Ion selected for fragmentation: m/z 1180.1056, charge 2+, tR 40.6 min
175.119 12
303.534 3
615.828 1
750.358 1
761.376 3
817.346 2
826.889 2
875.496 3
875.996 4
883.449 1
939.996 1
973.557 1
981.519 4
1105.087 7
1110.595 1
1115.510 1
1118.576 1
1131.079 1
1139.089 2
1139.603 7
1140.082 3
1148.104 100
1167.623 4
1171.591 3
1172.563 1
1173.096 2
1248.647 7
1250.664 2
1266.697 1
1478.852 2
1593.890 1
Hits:
1. FGEM(+15.99)ERDVLVGHGAAMLLIER (probable, 90%)
PTMs: oxidation on M4
Molecular formula: C102H167N29O31S2
Calculated mass: 2358.1824 Da
Backbone bonds with an ion: 8 of 20
Taxon: Pyrococcus furiosus
Measured neutral mass: 2358.197 Da
Stretches of unproven order: F1-E5, V8-L9, G13-E20
Fragment assignments:
175.119 12 y1
303.534 3 unassigned
615.828 1 unassigned
750.358 1 unassigned
761.376 3 unassigned
817.346 2 b7-CH4SO
826.889 2 unassigned
875.496 3 y16++
875.996 4 y16++ iso1
883.449 1 unassigned
939.996 1 unassigned
973.557 1 y9
981.519 4 unassigned
1105.087 7 unassigned
1110.595 1 y10
1115.510 1 unassigned
1118.576 1 unassigned
1131.079 1 unassigned
1139.089 2 unassigned
1139.603 7 unassigned
1140.082 3 unassigned
1148.104 100 prec-CH4SO++
1167.623 4 y11
1171.591 3 prec-NH3++
1172.563 1 unassigned
1173.096 2 unassigned
1248.647 7 unassigned
1250.664 2 unassigned
1266.697 1 y12
1478.852 2 y14
1593.890 1 y15

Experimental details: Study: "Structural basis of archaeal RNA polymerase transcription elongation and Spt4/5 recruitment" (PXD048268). Material from Pyrococcus furiosus was analysed. Conditions of this sample: material: His-tag affinity eluate from cell lysate; genotype: His-tagged rpoD (RNA polymerase subunit D); treatment: pulldown bait: His-tagged RNA polymerase; time: 12 hours growth; medium: half-strength SME with yeast extract, peptone, pyruvate; setting: 95 °C, anaerobic. The protease used was trypsin. MS instrument: Q Exactive HF.